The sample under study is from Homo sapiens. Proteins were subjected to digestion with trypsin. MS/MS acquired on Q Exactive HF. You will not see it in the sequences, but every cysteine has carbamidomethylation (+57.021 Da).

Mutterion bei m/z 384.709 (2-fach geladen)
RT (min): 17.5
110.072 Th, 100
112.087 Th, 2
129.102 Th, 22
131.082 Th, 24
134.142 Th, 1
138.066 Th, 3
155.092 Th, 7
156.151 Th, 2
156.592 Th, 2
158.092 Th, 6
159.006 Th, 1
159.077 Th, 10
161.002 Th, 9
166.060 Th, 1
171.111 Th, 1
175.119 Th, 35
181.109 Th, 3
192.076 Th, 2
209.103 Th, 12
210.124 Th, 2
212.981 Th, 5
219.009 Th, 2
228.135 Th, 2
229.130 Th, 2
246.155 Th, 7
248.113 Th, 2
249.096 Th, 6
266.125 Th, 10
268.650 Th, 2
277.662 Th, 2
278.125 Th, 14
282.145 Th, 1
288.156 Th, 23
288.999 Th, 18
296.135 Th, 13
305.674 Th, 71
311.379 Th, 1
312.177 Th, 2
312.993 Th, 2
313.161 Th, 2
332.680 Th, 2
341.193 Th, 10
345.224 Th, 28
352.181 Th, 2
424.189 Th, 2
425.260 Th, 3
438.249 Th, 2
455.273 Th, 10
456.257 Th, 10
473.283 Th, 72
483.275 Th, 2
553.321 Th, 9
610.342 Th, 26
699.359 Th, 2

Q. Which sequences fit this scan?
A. SAHQVAR (confidence 99%)

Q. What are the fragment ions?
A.
110.072 imm. H
112.087 imm. R-NH3
131.082 a2
158.092 y1-NH3
159.077 b2
171.111 internal VA
175.119 y1
181.109 internal AH-CO
209.103 internal AH
228.135 internal QV
229.130 y2-NH3
246.155 y2
266.125 internal HQ
278.125 b3-H2O
296.135 b3
305.674 y5++
332.680 y6-NH3++
341.193 y6++
345.224 y3
424.189 b4
455.273 y4-H2O
456.257 y4-NH3
473.283 y4
610.342 y5

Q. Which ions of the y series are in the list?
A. y1, y2, y3, y4, y5 and y6.

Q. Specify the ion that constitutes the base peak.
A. The ion at m/z 110.072 is imm. H, corresponding to the immonium ion of histidine.